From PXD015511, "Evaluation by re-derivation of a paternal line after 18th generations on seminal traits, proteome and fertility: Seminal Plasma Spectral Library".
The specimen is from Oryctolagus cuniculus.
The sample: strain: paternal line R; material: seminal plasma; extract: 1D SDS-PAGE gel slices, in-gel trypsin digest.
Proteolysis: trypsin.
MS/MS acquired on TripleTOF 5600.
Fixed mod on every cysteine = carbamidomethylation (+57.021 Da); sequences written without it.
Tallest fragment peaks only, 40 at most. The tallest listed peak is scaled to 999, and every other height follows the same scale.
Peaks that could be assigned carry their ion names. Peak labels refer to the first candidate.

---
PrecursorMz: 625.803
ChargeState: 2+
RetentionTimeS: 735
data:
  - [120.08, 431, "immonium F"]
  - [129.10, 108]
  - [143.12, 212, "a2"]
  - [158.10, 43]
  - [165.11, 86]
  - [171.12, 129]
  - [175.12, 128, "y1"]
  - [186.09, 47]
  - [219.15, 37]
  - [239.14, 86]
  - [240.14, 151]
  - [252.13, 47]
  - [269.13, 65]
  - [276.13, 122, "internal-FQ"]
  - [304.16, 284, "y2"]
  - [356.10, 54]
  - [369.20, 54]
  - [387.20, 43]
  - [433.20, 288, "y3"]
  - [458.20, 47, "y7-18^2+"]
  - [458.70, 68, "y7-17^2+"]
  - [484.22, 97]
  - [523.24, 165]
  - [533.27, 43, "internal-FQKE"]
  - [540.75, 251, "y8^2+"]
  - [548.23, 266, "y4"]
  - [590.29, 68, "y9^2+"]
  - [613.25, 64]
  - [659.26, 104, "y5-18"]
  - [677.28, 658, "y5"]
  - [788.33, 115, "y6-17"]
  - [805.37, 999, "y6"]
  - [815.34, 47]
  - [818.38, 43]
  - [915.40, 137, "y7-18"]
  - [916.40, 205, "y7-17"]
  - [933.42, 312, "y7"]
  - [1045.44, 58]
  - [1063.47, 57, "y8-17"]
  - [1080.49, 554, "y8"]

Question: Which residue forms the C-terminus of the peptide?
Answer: Arginine (R).

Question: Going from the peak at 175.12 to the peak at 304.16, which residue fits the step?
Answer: Peak-to-peak difference 129.04; matches glutamate (E), residue mass 129.04.

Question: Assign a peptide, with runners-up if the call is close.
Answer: AVFQKEDEER 0.99

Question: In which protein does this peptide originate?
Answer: Serine peptidase inhibitor Kazal type 5 (SPINK5, G1SVW2), residues 669 to 678.

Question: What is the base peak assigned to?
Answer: The peak at m/z 805.37 is assigned to y6, which represents the last 6 residues (KEDEER), charge 1+.

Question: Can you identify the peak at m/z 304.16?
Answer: The ion observed at m/z 304.16 is y2. It represents the last 2 residues (ER), charge 1+.

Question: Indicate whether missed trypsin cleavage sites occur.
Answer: 1; cleavage was missed after K5.